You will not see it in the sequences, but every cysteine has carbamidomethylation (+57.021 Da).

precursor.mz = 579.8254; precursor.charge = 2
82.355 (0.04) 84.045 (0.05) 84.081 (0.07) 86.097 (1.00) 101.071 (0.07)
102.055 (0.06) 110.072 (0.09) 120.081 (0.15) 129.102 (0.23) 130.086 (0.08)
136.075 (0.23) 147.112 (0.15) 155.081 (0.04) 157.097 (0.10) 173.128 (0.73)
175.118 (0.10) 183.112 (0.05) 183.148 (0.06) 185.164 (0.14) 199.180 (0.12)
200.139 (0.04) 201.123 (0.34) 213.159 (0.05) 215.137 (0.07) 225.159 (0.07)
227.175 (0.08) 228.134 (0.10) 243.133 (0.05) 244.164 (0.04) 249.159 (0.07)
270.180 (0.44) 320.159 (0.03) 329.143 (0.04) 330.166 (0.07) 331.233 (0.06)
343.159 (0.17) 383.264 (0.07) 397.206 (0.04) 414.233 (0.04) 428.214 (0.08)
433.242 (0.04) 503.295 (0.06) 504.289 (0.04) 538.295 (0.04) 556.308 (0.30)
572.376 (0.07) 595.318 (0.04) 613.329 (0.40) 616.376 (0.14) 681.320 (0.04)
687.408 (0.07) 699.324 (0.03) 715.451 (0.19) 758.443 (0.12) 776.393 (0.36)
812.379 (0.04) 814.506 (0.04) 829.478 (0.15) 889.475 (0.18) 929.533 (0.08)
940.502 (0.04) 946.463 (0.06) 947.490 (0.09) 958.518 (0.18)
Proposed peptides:
* SLEAADIQAIK | 0.90
Elemental formula: C50H87N13O18
Calculated mass: 1157.6292 Da
Error: +6.1 ppm
Bonds covered: 7 of 10
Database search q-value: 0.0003
Observed mass: 1157.636 Da
Residues the ladder does not order: S1-L2, I7-Q8, A9-I10
Ions assigned: [(86.097, "imm. L/I"), (173.128, "a2"), (201.123, "b2"), (129.102, "y1-H2O"), (958.518, "y9"), (147.112, "y1"), (829.478, "y8"), (758.443, "y7"), (130.086, "y1-NH3"), (428.214, "int ADIQ"), (687.408, "y6"), (101.071, "imm. Q"), (84.081, "imm. K-NH3"), (572.376, "y5"), (330.166, "b3"), (102.055, "imm. E"), (331.233, "y3"), (84.045, "imm. E-H2O"), (183.112, "b2-H2O"), (940.502, "y9-H2O")]

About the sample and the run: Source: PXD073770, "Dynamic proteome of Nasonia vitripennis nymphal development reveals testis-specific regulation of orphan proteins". The origin of the sample is Nasonia vitripennis. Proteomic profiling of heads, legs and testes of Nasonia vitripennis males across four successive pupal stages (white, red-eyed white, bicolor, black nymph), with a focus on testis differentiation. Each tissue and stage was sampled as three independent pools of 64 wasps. Enzymatic digestion was performed using trypsin. Spectra were acquired on Q Exactive HF.